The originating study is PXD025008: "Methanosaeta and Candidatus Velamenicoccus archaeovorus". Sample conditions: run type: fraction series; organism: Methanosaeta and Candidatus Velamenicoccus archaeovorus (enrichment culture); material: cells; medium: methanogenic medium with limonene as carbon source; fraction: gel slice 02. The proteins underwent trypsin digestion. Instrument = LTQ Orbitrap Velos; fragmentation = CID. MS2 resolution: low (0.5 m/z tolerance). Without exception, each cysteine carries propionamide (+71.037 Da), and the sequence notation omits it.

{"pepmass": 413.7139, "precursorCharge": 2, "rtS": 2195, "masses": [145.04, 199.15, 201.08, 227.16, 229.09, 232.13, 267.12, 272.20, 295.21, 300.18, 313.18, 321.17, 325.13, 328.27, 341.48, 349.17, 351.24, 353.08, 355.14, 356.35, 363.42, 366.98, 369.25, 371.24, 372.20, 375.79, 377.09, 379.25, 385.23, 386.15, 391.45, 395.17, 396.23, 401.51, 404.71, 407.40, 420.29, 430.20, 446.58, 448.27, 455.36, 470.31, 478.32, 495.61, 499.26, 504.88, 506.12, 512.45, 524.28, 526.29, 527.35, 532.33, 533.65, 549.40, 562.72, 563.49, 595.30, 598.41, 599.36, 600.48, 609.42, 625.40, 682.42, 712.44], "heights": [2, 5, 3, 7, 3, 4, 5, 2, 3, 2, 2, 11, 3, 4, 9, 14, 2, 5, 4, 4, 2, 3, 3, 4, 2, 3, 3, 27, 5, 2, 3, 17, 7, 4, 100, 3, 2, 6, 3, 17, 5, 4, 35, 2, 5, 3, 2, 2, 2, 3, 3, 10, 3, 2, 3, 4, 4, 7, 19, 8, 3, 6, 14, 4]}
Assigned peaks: 232.13 y2 +GR; 379.25 y3 +F; 478.32 y4 +V; 625.40 y5 +F; 682.42 y6 +G; 145.04 b2 +GS; 349.17 b4 +GF; 448.27 b5 +V; 595.30 b6 +F; 430.20 b5-H2O; 321.17 a4; 404.71 precursor-H2O++
Proposed sequence: GSGFVFGR
Probability: 99%
Also possible: none close
Cleavages seen: 5 of 7
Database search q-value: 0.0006
Order not fixed by the main ion series: G1-S2, G7-R8